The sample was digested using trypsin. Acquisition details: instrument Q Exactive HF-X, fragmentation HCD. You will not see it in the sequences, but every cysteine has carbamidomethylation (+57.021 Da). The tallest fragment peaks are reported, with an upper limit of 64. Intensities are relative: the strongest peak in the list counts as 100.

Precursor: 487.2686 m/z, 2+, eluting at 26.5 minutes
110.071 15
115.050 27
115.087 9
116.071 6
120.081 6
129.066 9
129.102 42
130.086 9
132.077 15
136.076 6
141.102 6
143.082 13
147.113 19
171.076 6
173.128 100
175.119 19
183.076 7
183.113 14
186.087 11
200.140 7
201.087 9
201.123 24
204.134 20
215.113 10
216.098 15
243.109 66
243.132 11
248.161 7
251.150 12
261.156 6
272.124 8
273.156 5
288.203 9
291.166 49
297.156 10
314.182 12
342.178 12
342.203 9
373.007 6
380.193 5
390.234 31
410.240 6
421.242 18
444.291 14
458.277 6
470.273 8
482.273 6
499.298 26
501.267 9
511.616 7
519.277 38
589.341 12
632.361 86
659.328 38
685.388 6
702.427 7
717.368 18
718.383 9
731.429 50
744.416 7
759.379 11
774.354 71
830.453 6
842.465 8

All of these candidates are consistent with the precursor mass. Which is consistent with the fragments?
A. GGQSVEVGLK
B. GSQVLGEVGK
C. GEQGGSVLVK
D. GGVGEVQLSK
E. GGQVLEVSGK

Choice E, GGQVLEVSGK. Counting the matched b and y ions gives 4 for A, 2 for B, 1 for C, 2 for D and 10 for E.

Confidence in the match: 99%
Marked peaks:
ion	m/z
y1	147.113
y2	204.134
y3	291.166
y4	390.234
y5	519.277
y6	632.361
y7	731.429
b2	115.050
b3	243.109
b4	342.178
y1-H2O	129.102
y1-NH3	130.086
y3-H2O	273.156
y5-H2O	501.267
y8-NH3	842.465
y8-H2O++	421.242
a3	215.113
a4	314.182
int VLE	342.203